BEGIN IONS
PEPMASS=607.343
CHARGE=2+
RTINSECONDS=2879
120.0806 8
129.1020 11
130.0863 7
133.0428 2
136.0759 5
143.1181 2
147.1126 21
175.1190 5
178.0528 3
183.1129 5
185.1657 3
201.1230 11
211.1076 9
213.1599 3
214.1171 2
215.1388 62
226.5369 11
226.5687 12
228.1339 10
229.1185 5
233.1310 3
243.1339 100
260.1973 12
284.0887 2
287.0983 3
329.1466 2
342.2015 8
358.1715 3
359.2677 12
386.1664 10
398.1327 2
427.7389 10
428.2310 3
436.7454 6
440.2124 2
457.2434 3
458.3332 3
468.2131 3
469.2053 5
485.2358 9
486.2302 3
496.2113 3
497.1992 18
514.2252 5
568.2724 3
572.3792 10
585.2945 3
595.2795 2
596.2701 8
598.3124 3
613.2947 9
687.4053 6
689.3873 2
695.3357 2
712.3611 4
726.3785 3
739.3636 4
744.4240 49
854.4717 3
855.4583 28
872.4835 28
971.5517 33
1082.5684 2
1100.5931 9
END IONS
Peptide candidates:
1. IEVQGDNVVIK (99%)
Modifications: none; Share of listed intensity explained: 74%; Backbone bonds with an ion: 10 of 10; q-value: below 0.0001; Protein's organism: Fervidobacterium pennivorans; Precursor neutral mass: 1212.671 Da; Residues whose order the peaks leave open: none
Identified fragments: {"129.1020": "y1-18", "130.0863": "y1-17", "147.1126": "y1", "185.1657": "int(VI-28)", "201.1230": "int(EV-28)", "211.1076": "int(EV-18)", "213.1599": "int(VI)", "214.1171": "int(NV)", "215.1388": "a2", "228.1339": "int(VQ)", "229.1185": "int(EV)", "243.1339": "b2", "260.1973": "y2", "287.0983": "int(GDN)", "329.1466": "int(DNV)", "342.2015": "b3", "359.2677": "y3", "386.1664": "int(GDNV)", "427.7389": "y8-18^2+", "428.2310": "y8-17^2+", "436.7454": "y8^2+", "458.3332": "y4", "572.3792": "y5", "687.4053": "y6", "744.4240": "y7", "854.4717": "y8-18", "855.4583": "y8-17", "872.4835": "y8", "971.5517": "y9", "1100.5931": "y10"}

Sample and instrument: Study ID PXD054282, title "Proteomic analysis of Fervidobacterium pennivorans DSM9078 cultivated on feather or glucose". organism=Fervidobacterium pennivorans DSM 9078. Recorded for this sample: strain: DSM 9078; genome: CP003260. Proteins were subjected to digestion with trypsin. Instrument | Orbitrap Exploris 480.